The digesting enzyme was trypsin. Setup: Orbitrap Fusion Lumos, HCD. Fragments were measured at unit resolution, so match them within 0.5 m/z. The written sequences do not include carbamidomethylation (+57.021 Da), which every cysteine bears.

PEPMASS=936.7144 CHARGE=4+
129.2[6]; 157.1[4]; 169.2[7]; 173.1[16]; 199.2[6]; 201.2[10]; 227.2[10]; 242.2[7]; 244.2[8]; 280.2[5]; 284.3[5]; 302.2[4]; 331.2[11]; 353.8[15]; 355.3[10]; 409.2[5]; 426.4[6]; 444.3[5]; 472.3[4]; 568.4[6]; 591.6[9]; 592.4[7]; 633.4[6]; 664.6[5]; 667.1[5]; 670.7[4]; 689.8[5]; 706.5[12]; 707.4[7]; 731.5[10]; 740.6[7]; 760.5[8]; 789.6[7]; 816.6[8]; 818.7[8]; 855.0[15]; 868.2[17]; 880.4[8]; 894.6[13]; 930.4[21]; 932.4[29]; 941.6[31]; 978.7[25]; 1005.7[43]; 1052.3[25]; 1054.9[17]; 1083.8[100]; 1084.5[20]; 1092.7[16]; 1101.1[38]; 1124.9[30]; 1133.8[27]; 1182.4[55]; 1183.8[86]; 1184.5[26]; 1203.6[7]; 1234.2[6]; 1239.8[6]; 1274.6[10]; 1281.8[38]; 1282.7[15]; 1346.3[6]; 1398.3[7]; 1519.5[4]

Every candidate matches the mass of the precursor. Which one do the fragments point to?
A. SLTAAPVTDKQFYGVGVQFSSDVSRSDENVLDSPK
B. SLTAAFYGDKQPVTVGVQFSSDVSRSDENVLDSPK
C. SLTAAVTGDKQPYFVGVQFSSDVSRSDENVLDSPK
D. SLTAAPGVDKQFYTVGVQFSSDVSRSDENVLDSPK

SLTAAFYGDKQPVTVGVQFSSDVSRSDENVLDSPK, option B. b and y ions that find a matching peak: 20 for A, 28 for B, 23 for C and 22 for D.

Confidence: confident
Peaks accounted for: {"y20(2+)": 1083.8, "y22(2+)": 1183.8, "b11": 1182.4, "y18(2+) or b19(2+)": 1005.7, "y30(3+)": 1101.1, "y24(2+)": 1281.8, "y17(2+)": 941.6, "y31(3+) or y21-NH3(2+)": 1124.9, "y27(3+)": 978.7, "y19(2+)": 1054.9, "b17(2+) or y16(2+)": 868.2, "b21(2+)": 1092.7, "a2": 173.1, "y24(3+)": 855.0, "y3": 331.2, "b14-H2O(2+)": 731.5, "b4-H2O": 355.3, "b2": 201.2, "y2-NH3": 227.2, "b11(2+) or b6": 591.6, "y2": 244.2, "b16(2+)": 818.7, "b14(2+)": 740.6, "y22(3+)": 789.6, "b24-H2O(2+)": 1234.2, "y1-H2O": 129.2, "b5": 444.3, "y5(2+)": 280.2, "b13(2+)": 689.8, "b3-H2O": 284.3, "b3": 302.2}